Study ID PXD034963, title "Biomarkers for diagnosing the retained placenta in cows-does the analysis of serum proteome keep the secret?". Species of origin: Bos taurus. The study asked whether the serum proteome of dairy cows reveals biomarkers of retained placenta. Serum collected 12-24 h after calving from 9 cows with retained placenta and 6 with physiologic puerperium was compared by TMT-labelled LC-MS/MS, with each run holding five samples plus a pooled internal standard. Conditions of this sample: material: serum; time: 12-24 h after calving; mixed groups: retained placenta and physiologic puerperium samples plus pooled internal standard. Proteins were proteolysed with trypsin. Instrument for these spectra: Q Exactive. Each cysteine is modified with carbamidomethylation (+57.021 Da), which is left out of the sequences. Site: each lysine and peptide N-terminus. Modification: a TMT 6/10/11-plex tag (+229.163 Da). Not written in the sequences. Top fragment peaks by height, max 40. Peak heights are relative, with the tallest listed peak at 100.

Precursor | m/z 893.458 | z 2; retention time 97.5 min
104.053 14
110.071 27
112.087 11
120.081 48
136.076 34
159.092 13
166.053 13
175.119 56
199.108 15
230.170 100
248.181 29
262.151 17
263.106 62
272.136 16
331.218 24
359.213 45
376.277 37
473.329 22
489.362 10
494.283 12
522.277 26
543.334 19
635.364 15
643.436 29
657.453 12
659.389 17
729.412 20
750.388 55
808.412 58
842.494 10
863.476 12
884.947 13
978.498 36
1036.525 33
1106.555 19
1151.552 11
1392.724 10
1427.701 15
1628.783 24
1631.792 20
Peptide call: EYLDIDQMIFNR
ID confidence: 99%
Formula: C77[13C]4H125N18[15N]O24S | Theoretical neutral mass: 1784.8970 Da | Stretches of unproven order: M8-N11
Annotated peaks: 175.119 [y1]; 808.412 [y6]; 1036.525 [y8]; 1151.552 [y9]; 1427.701 [y11]; 359.213 [b1]; 522.277 [b2]; 635.364 [b3]; 750.388 [b4]; 863.476 [b5]; 978.498 [b6]; 1106.555 [b7]; 272.136 [y2-NH3]; 331.218 [a1]; 494.283 [a2]; 884.947 [prec-NH3++]; 104.053 [imm. M]; 112.087 [imm. R-NH3]; 120.081 [imm. F]; 136.076 [imm. Y]; 230.170 [intact tag]